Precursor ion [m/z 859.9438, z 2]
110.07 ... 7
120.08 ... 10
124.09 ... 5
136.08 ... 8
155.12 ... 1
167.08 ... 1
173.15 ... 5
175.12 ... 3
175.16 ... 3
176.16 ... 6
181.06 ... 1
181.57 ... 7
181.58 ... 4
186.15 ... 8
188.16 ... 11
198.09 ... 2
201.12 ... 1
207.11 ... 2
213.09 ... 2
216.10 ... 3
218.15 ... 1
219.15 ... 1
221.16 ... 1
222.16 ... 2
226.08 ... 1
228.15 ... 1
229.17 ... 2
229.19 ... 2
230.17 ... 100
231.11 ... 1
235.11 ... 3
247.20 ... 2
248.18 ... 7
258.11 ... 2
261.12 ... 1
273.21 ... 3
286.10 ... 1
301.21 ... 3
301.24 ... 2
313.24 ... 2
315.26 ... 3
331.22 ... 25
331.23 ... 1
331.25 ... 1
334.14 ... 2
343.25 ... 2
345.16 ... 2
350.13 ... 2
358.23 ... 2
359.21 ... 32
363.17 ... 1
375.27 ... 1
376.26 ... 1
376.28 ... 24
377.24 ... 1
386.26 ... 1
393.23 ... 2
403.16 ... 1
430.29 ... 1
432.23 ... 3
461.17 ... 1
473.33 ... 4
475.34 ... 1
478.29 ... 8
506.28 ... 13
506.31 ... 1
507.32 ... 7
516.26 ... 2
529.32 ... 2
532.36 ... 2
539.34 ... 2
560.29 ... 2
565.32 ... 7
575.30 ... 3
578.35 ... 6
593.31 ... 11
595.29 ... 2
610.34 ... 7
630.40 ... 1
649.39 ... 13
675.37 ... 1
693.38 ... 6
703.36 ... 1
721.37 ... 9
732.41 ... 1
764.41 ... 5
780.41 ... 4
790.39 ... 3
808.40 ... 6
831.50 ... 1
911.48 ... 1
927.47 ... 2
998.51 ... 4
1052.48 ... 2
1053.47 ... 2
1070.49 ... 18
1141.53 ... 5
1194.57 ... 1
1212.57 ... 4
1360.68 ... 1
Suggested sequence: (+229.16)-EFSQSFDAAMK(+229.16), high, 99%
PTMs: a TMT 6/10/11-plex tag on the N-terminus and a TMT 6/10/11-plex tag on K11; Calculated mass: 1717.8751 Da; Matched intensity: 68%; Bonds covered: 10 of 10; From protein: Ubiquitin carboxyl-terminal hydrolase isozyme L5 (Uchl5, Q9WUP7); Species: Mus musculus; Precursor neutral mass: 1717.873 Da; Residues whose order the peaks leave open: none
Identified fragments:
mz,ion
230.17,tag ion
359.21,b1
331.22,a1
376.28,y1
1070.49,b7
506.28,b2
649.39,y4
593.31,b3
120.08,F immonium
721.37,b4
478.29,a2
507.32,y2
565.32,a3
808.40,b5
693.38,a4
578.35,y3
1141.53,b8
764.41,y5
1212.57,b9
998.51,y7
780.41,a5
216.10,int SQ
790.39,b5-H2O
575.30,b3-H2O
235.11,int FS
350.13,int SFD
1053.47,b7-NH3
334.14,int FDA
345.16,int FSQ-H2O
1052.48,b7-H2O
207.11,int FS-CO
198.09,int SQ-H2O
258.11,int DAA
703.36,b4-H2O
1360.68,y10
911.48,y6
363.17,int FSQ
1194.57,b9-H2O

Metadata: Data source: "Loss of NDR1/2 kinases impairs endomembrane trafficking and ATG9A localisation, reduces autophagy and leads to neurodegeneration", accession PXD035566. Taxon: Mus musculus. Conditions of this sample: strain: C57BL/6J background; material: hippocampus; time: postnatal day 20; extract: total proteome (phospho-enrichment flow-through), high-pH reversed-phase fraction; tmt mix: 5 control and 5 Ndr1/2 double knockout hippocampi; fraction: high-pH fraction 4. Enzyme: trypsin. MS/MS on Orbitrap Eclipse, fragmentation by HCD.